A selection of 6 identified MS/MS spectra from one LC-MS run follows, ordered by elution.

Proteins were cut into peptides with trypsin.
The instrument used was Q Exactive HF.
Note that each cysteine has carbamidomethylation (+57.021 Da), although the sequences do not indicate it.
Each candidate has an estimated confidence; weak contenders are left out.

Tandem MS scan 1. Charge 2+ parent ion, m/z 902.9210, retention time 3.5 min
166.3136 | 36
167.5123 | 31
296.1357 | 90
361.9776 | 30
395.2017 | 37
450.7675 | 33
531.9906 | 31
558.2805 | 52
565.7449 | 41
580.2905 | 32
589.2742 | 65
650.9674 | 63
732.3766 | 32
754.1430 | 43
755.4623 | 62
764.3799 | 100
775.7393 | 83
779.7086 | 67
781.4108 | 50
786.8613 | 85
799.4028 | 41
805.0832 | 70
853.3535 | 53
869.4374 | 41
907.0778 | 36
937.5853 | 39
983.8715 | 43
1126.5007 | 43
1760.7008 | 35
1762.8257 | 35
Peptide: ASHVNAVHTMHQACNK (confidence 90%)
Modified residues: only the fixed ones; Bond coverage: 4 of 15
Fragment ions:
166.3136 | 36 [n/a]
167.5123 | 31 [n/a]
296.1357 | 90 [b(3)]
361.9776 | 30 [n/a]
395.2017 | 37 [b(4)]
450.7675 | 33 [n/a]
531.9906 | 31 [n/a]
558.2805 | 52 [n/a]
565.7449 | 41 [n/a]
580.2905 | 32 [b(6)]
589.2742 | 65 [n/a]
650.9674 | 63 [n/a]
732.3766 | 32 [n/a]
754.1430 | 43 [n/a]
755.4623 | 62 [n/a]
764.3799 | 100 [n/a]
775.7393 | 83 [n/a]
779.7086 | 67 [n/a]
781.4108 | 50 [n/a]
786.8613 | 85 [n/a]
799.4028 | 41 [n/a]
805.0832 | 70 [n/a]
853.3535 | 53 [n/a]
869.4374 | 41 [n/a]
907.0778 | 36 [n/a]
937.5853 | 39 [n/a]
983.8715 | 43 [n/a]
1126.5007 | 43 [y(9)]
1760.7008 | 35 [n/a]
1762.8257 | 35 [n/a]

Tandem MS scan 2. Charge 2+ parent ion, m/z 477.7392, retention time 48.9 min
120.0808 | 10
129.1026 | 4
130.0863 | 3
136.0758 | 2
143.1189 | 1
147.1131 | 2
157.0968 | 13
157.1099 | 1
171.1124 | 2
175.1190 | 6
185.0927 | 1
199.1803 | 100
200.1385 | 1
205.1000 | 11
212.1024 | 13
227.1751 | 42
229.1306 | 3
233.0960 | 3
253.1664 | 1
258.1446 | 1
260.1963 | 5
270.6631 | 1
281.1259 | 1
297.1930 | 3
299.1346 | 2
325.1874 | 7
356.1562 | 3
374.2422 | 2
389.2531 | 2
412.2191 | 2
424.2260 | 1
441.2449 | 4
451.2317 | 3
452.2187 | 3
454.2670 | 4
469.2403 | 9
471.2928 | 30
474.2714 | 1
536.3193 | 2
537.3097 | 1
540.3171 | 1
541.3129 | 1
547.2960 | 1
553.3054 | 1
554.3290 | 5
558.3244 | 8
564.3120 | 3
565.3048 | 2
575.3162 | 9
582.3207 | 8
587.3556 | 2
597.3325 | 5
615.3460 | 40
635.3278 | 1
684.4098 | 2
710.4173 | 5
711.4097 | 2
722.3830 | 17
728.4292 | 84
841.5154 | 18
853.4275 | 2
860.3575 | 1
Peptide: TMFGEITR (confidence 90%)
Modified residues: none; Bond coverage: 5 of 7
Fragment ions:
120.0808 | 10 [Imm-F]
129.1026 | 4 [n/a]
130.0863 | 3 [n/a]
136.0758 | 2 [n/a]
143.1189 | 1 [n/a]
147.1131 | 2 [n/a]
157.0968 | 13 [n/a]
157.1099 | 1 [y(1)-H2O]
171.1124 | 2 [n/a]
175.1190 | 6 [y(1)]
185.0927 | 1 [n/a]
199.1803 | 100 [n/a]
200.1385 | 1 [n/a]
205.1000 | 11 [a(2)]
212.1024 | 13 [n/a]
227.1751 | 42 [n/a]
229.1306 | 3 [n/a]
233.0960 | 3 [b(2)]
253.1664 | 1 [n/a]
258.1446 | 1 [n/a]
260.1963 | 5 [n/a]
270.6631 | 1 [n/a]
281.1259 | 1 [n/a]
297.1930 | 3 [n/a]
299.1346 | 2 [n/a]
325.1874 | 7 [n/a]
356.1562 | 3 [n/a]
374.2422 | 2 [n/a]
389.2531 | 2 [y(3)]
412.2191 | 2 [n/a]
424.2260 | 1 [n/a]
441.2449 | 4 [n/a]
451.2317 | 3 [n/a]
452.2187 | 3 [n/a]
454.2670 | 4 [n/a]
469.2403 | 9 [n/a]
471.2928 | 30 [n/a]
474.2714 | 1 [n/a]
536.3193 | 2 [n/a]
537.3097 | 1 [n/a]
540.3171 | 1 [n/a]
541.3129 | 1 [n/a]
547.2960 | 1 [n/a]
553.3054 | 1 [n/a]
554.3290 | 5 [n/a]
558.3244 | 8 [n/a]
564.3120 | 3 [n/a]
565.3048 | 2 [n/a]
575.3162 | 9 [y(5)]
582.3207 | 8 [n/a]
587.3556 | 2 [n/a]
597.3325 | 5 [n/a]
615.3460 | 40 [n/a]
635.3278 | 1 [n/a]
684.4098 | 2 [n/a]
710.4173 | 5 [n/a]
711.4097 | 2 [n/a]
722.3830 | 17 [y(6)]
728.4292 | 84 [n/a]
841.5154 | 18 [n/a]
853.4275 | 2 [y(7)]
860.3575 | 1 [n/a]

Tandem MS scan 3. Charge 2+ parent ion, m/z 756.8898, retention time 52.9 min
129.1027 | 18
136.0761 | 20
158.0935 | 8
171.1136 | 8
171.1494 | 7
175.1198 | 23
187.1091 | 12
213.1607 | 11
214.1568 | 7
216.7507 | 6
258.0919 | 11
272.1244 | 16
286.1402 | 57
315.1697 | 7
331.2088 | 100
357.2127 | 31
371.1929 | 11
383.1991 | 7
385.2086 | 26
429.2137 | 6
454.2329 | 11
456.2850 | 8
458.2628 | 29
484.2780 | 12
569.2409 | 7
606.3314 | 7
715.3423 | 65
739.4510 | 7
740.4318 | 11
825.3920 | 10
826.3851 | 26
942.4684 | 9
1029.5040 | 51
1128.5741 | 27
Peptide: LGDVVSVQPCPDVK (confidence 99%)
Modified residues: only the fixed ones; Bond coverage: 7 of 13
Fragment ions:
129.1027 | 18 [y(1)-H2O]
136.0761 | 20 [n/a]
158.0935 | 8 [n/a]
171.1136 | 8 [b(2)]
171.1494 | 7 [n/a]
175.1198 | 23 [n/a]
187.1091 | 12 [internal VS]
213.1607 | 11 [n/a]
214.1568 | 7 [n/a]
216.7507 | 6 [n/a]
258.0919 | 11 [internal PC]
272.1244 | 16 [internal GDV]
286.1402 | 57 [b(3)]
315.1697 | 7 [n/a]
331.2088 | 100 [n/a]
357.2127 | 31 [a(4)]
371.1929 | 11 [internal GDVV]
383.1991 | 7 [n/a]
385.2086 | 26 [b(4)]
429.2137 | 6 [n/a]
454.2329 | 11 [n/a]
456.2850 | 8 [a(5)]
458.2628 | 29 [y(4)]
484.2780 | 12 [b(5)]
569.2409 | 7 [internal PCPDV]
606.3314 | 7 [n/a]
715.3423 | 65 [y(6)]
739.4510 | 7 [n/a]
740.4318 | 11 [n/a]
825.3920 | 10 [y(7)-H2O]
826.3851 | 26 [y(7)-NH3]
942.4684 | 9 [y(8)]
1029.5040 | 51 [y(9)]
1128.5741 | 27 [y(10)]

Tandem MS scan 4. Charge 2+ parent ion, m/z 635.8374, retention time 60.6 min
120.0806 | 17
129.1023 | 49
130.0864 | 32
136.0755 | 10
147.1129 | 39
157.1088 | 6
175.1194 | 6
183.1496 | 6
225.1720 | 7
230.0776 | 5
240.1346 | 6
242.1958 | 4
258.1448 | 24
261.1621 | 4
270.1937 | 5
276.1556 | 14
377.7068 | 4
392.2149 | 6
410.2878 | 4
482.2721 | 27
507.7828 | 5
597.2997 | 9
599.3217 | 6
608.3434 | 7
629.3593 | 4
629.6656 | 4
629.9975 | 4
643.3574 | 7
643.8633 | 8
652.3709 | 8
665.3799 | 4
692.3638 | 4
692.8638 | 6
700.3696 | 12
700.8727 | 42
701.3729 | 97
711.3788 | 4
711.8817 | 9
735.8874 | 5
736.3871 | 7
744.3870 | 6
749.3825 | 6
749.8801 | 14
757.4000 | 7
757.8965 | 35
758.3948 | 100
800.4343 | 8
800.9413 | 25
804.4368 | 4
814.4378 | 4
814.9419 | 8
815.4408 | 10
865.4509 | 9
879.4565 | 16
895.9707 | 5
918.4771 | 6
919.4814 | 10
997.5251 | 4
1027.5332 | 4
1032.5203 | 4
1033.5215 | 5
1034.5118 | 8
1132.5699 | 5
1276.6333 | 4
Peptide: KDDFLFISGTK (confidence 90%)
Modified residues: none; Bond coverage: 4 of 10
Fragment ions:
120.0806 | 17 [Imm-F]
129.1023 | 49 [y(1)-H2O]
130.0864 | 32 [y(1)-NH3]
136.0755 | 10 [n/a]
147.1129 | 39 [y(1)]
157.1088 | 6 [n/a]
175.1194 | 6 [n/a]
183.1496 | 6 [n/a]
225.1720 | 7 [n/a]
230.0776 | 5 [n/a]
240.1346 | 6 [n/a]
242.1958 | 4 [n/a]
258.1448 | 24 [n/a]
261.1621 | 4 [n/a]
270.1937 | 5 [n/a]
276.1556 | 14 [n/a]
377.7068 | 4 [n/a]
392.2149 | 6 [y(4)]
410.2878 | 4 [n/a]
482.2721 | 27 [n/a]
507.7828 | 5 [n/a]
597.2997 | 9 [n/a]
599.3217 | 6 [n/a]
608.3434 | 7 [n/a]
629.3593 | 4 [n/a]
629.6656 | 4 [n/a]
629.9975 | 4 [n/a]
643.3574 | 7 [n/a]
643.8633 | 8 [n/a]
652.3709 | 8 [y(6)]
665.3799 | 4 [n/a]
692.3638 | 4 [n/a]
692.8638 | 6 [n/a]
700.3696 | 12 [n/a]
700.8727 | 42 [n/a]
701.3729 | 97 [n/a]
711.3788 | 4 [n/a]
711.8817 | 9 [n/a]
735.8874 | 5 [n/a]
736.3871 | 7 [n/a]
744.3870 | 6 [n/a]
749.3825 | 6 [n/a]
749.8801 | 14 [n/a]
757.4000 | 7 [n/a]
757.8965 | 35 [n/a]
758.3948 | 100 [n/a]
800.4343 | 8 [n/a]
800.9413 | 25 [n/a]
804.4368 | 4 [n/a]
814.4378 | 4 [n/a]
814.9419 | 8 [n/a]
815.4408 | 10 [n/a]
865.4509 | 9 [n/a]
879.4565 | 16 [b(7)]
895.9707 | 5 [n/a]
918.4771 | 6 [n/a]
919.4814 | 10 [n/a]
997.5251 | 4 [n/a]
1027.5332 | 4 [y(9)]
1032.5203 | 4 [n/a]
1033.5215 | 5 [n/a]
1034.5118 | 8 [n/a]
1132.5699 | 5 [n/a]
1276.6333 | 4 [n/a]

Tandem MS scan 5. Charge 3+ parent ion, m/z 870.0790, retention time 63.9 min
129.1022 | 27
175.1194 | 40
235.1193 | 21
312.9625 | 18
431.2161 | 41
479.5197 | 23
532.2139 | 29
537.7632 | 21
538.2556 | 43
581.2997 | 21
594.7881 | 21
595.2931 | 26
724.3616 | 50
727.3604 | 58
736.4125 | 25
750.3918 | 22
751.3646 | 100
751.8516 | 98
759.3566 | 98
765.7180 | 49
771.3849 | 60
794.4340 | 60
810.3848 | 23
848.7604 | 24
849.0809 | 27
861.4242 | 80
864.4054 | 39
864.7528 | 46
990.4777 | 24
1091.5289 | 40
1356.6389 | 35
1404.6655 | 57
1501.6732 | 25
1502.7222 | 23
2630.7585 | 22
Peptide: (-17.03)-QADPHGKFNLPPSVM(+15.99)EHFETATR (confidence 90%)
Modified residues: cyclisation to pyroglutamate on the N-terminus and oxidation on M15; Bond coverage: 8 of 22
Fragment ions:
129.1022 | 27 [n/a]
175.1194 | 40 [y(1)]
235.1193 | 21 [n/a]
312.9625 | 18 [n/a]
431.2161 | 41 [y(7)++]
479.5197 | 23 [n/a]
532.2139 | 29 [b(5)]
537.7632 | 21 [b(10)-NH3++]
538.2556 | 43 [n/a]
581.2997 | 21 [n/a]
594.7881 | 21 [b(11)++]
595.2931 | 26 [b(11)++ isotope]
724.3616 | 50 [y(6)]
727.3604 | 58 [b(14)-H2O++]
736.4125 | 25 [n/a]
750.3918 | 22 [n/a]
751.3646 | 100 [n/a]
751.8516 | 98 [n/a]
759.3566 | 98 [y(13)++]
765.7180 | 49 [n/a]
771.3849 | 60 [n/a]
794.4340 | 60 [n/a]
810.3848 | 23 [n/a]
848.7604 | 24 [n/a]
849.0809 | 27 [n/a]
861.4242 | 80 [y(7)]
864.4054 | 39 [b(8)]
864.7528 | 46 [n/a]
990.4777 | 24 [y(8)]
1091.5289 | 40 [b(10)]
1356.6389 | 35 [n/a]
1404.6655 | 57 [n/a]
1501.6732 | 25 [n/a]
1502.7222 | 23 [n/a]
2630.7585 | 22 [n/a]

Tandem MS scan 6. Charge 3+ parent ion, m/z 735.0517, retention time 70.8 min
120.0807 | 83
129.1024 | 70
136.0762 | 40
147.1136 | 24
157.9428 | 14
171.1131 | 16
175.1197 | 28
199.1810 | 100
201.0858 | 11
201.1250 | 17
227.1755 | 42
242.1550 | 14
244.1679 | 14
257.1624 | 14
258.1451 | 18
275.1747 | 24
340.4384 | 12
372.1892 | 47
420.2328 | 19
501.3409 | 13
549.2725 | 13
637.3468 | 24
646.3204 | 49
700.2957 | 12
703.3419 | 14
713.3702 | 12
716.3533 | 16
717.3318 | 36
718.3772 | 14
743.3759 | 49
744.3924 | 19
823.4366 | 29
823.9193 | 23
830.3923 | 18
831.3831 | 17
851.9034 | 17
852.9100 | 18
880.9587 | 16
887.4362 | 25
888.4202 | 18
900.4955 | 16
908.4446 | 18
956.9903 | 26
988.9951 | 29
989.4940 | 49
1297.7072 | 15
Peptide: LLSEDYGKHLM(+15.99)GVQDLLQK (confidence 90%)
Modified residues: oxidation on M11; Bond coverage: 8 of 18
Fragment ions:
120.0807 | 83 [n/a]
129.1024 | 70 [y(1)-H2O]
136.0762 | 40 [Imm-Y]
147.1136 | 24 [y(1)]
157.9428 | 14 [n/a]
171.1131 | 16 [n/a]
175.1197 | 28 [n/a]
199.1810 | 100 [a(2)]
201.0858 | 11 [n/a]
201.1250 | 17 [n/a]
227.1755 | 42 [b(2)]
242.1550 | 14 [n/a]
244.1679 | 14 [n/a]
257.1624 | 14 [y(2)-H2O]
258.1451 | 18 [y(2)-NH3]
275.1747 | 24 [y(2)]
340.4384 | 12 [n/a]
372.1892 | 47 [n/a]
420.2328 | 19 [n/a]
501.3409 | 13 [y(4)]
549.2725 | 13 [n/a]
637.3468 | 24 [n/a]
646.3204 | 49 [n/a]
700.2957 | 12 [n/a]
703.3419 | 14 [b(6)-H2O]
713.3702 | 12 [n/a]
716.3533 | 16 [n/a]
717.3318 | 36 [n/a]
718.3772 | 14 [n/a]
743.3759 | 49 [n/a]
744.3924 | 19 [n/a]
823.4366 | 29 [y(14)++]
823.9193 | 23 [n/a]
830.3923 | 18 [n/a]
831.3831 | 17 [n/a]
851.9034 | 17 [b(15)++]
852.9100 | 18 [n/a]
880.9587 | 16 [y(15)++]
887.4362 | 25 [n/a]
888.4202 | 18 [n/a]
900.4955 | 16 [n/a]
908.4446 | 18 [b(16)++]
956.9903 | 26 [y(17)-CH4SO++]
988.9951 | 29 [y(17)++]
989.4940 | 49 [y(17)++ isotope]
1297.7072 | 15 [y(11)]